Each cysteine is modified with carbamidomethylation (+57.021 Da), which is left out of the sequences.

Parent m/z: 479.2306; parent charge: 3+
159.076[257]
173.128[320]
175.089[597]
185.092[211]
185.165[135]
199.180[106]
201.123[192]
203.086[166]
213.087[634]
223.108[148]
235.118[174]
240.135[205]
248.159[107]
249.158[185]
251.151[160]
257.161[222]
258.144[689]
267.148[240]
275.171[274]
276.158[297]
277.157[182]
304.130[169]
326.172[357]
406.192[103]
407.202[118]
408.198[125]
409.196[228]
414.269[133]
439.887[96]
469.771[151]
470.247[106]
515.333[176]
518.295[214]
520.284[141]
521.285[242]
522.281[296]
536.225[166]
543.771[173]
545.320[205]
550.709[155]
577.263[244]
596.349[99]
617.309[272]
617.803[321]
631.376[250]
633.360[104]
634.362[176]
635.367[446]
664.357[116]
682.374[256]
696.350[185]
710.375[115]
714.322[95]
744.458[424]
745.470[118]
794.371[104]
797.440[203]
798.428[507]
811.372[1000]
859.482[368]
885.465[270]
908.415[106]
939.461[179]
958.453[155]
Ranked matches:
#1 AMFFKPHWDEK	firm
Chemical formula: C69H94N16O16S
Calculated monoisotopic mass: 1434.6754 Da
Intensity explained: 27%
Measured neutral mass: 1434.670 Da
Termini: one end was not made by the enzyme
Residues whose order the peaks leave open: A1-M2, W8-D9, E10-K11
Ions assigned:
* 175.09 = a2
* 203.09 = b2
* 258.14 = y2-H2O
* 276.16 = y2
* 406.19 = y6++
* 470.25 = y7++
* 536.23 = internal PHWD
* 543.77 = y8++
* 577.26 = y4
* 617.31 = y9++
* 714.32 = y5
* 811.37 = y6
* 939.46 = y7

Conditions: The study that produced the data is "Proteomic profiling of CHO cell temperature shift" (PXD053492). Material from Cricetulus griseus was analysed. Sample conditions: strain: CHO-K1 (monoclonal antibody producing); material: cells; medium: SFM-II; treatment: 37 °C (no shift). Digestion of the proteins employed trypsin. The instrument was Orbitrap Eclipse, and the fragmentation method was HCD.